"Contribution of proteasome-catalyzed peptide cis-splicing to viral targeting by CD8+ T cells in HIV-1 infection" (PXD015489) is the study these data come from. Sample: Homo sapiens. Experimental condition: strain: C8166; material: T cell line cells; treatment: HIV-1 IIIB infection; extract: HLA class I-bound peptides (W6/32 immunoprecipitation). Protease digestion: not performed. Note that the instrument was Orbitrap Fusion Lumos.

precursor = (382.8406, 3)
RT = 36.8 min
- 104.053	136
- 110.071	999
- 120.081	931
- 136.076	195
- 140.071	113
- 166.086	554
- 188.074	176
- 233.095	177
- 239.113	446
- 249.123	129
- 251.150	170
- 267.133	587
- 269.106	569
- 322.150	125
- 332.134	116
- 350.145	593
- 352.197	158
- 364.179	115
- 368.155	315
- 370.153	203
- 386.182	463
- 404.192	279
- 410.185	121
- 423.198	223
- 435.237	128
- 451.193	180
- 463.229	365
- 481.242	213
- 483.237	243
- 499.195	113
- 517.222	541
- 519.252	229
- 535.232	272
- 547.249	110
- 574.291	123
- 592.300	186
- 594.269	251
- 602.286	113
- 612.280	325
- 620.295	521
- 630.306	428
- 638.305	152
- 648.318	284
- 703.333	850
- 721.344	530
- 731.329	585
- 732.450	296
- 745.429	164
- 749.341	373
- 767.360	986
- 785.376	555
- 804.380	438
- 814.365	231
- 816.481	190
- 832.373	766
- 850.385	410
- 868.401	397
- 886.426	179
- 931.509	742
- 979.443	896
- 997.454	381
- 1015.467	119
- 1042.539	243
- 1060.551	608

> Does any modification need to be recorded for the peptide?
Nope.

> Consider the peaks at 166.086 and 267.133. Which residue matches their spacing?
The gap is 101.047, which matches threonine (T), residue mass 101.048.

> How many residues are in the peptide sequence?
Peptide length = 9 residues.

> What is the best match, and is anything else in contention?
METHIMHTF
Assignment confidence: 0.99
Runners-up: nothing close

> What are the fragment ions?
104.053 is imm(M); 110.071 is imm(H); 120.081 is imm(F); 166.086 is y(1); 233.095 is a(2); 239.113 is int. TH; 249.123 is y(2)-H2O; 251.150 is int. HI; 267.133 is y(2); 269.106 is int. MH; 350.145 is int. ETH-H2O; 352.197 is int. THI; 368.155 is int. ETH; 370.153 is int. MHT; 386.182 is y(3)-H2O; 404.192 is y(3); 481.242 is int. ETHI; 483.237 is int. THIM; 499.195 is b(4); 517.222 is y(4)-H2O; 519.252 is int. HIMH; 535.232 is y(4); 594.269 is b(5)-H2O; 612.280 is b(5); 630.306 is y(5)-H2O; 648.318 is y(5); 767.360 is y(6)-H2O; 785.376 is y(6); 886.426 is y(7); 997.454 is y(8)-H2O; 1015.467 is y(8)

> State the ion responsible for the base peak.
The peak at m/z 110.071 is imm(H): the immonium ion of histidine.

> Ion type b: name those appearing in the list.
b4 and b5.

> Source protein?
Riboflavin kinase (RFK, Q969G6), residues 78 to 86.

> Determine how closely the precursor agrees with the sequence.
The expected m/z is 382.8405, making the error +0.2 ppm.